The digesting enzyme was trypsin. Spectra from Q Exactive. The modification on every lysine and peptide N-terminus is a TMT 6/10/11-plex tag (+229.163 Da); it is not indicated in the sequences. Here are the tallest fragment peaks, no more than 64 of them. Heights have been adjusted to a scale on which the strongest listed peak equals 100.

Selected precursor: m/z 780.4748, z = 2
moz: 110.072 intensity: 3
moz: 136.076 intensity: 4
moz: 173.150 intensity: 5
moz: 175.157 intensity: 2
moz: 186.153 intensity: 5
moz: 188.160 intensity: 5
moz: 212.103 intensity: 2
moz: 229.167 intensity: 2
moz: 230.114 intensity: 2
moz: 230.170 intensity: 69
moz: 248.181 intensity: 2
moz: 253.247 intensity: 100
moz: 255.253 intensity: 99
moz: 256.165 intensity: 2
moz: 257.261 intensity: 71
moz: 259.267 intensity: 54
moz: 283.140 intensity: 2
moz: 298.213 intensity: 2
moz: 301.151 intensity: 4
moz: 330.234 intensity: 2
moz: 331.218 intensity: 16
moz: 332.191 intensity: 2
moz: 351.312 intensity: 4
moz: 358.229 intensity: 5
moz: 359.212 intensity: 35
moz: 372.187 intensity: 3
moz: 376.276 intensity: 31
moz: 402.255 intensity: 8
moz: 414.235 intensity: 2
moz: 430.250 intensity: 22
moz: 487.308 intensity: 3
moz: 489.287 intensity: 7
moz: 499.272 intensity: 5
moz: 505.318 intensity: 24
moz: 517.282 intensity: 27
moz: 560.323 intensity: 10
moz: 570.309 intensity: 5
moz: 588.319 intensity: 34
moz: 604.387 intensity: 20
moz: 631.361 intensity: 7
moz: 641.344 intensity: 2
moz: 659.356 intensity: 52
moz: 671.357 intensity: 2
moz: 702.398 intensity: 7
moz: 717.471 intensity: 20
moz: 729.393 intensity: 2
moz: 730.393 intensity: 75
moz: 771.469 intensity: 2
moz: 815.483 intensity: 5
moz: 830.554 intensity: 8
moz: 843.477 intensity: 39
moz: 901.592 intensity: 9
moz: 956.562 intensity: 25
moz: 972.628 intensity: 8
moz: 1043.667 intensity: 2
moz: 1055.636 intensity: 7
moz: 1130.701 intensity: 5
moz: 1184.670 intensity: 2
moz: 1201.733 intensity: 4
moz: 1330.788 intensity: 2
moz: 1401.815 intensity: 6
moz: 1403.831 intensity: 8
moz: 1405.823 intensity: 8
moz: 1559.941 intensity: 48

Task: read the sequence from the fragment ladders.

Neutral mass 1558.935 Da (precursor m/z 780.4748, 2+).

Beginning at water plus a proton (19.018), read the y ions from the C-terminus:
y1 376.276: +357.258 = K(+229.16)
y2 505.318: +129.042 = E
y3 604.387: +99.069 = V
y4 717.471: +113.084 = L/I
y5 830.554: +113.083 = L/I
y6 901.592: +71.038 = A
y7 972.628: +71.036 = A
y8 1043.667: +71.039 = A
y9 1130.701: +87.034 = S
y10 1201.733: +71.032 = A
Beyond the last y ion, up to the whole peptide (MH+): 358.21 = E with the terminal +229.16

The b series goes from the N-terminus, and its starting value is a proton (1.007):
b1 359.212: +358.205 = E with the terminal +229.16
b2 430.250: +71.038 = A
b3 517.282: +87.032 = S
b4 588.319: +71.037 = A
b5 659.356: +71.037 = A
b6 730.393: +71.037 = A
b7 843.477: +113.084 = L/I
b8 956.562: +113.085 = L/I
b9 1055.636: +99.074 = V
b10 1184.670: +129.034 = E
Difference between MH+ less water and the last b ion: 357.26 = K(+229.16)

Match: EASAAAILVEK, calculated mass 1558.934 Da. These steps cannot tell L from I.

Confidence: confident
Identified fragments:
ion	m/z
ASA-H2O internal	212.10
ASA internal	230.11
tag ion	230.17
AAI internal	256.17
AIL internal	298.21
ASAA internal	301.15
a1+	331.22
b1+	359.21
y1+	376.28
a2+	402.26
b2+	430.25
y2-H2O+	487.31
a3+	489.29
b3-H2O+	499.27
y2+	505.32
b3+	517.28
a4+	560.32
b4-H2O+	570.31
b4+	588.32
y3+	604.39
a5+	631.36
b5-H2O+	641.34
b5+	659.36
a6+	702.40
y4+	717.47
b6+	730.39
prec-H2O++	771.47
a7+	815.48
y5+	830.55
b7+	843.48
y6+	901.59
b8+	956.56
y7+	972.63
y8+	1043.67
b9+	1055.64
y9+	1130.70
b10+	1184.67
y10+	1201.73
prec+	1559.94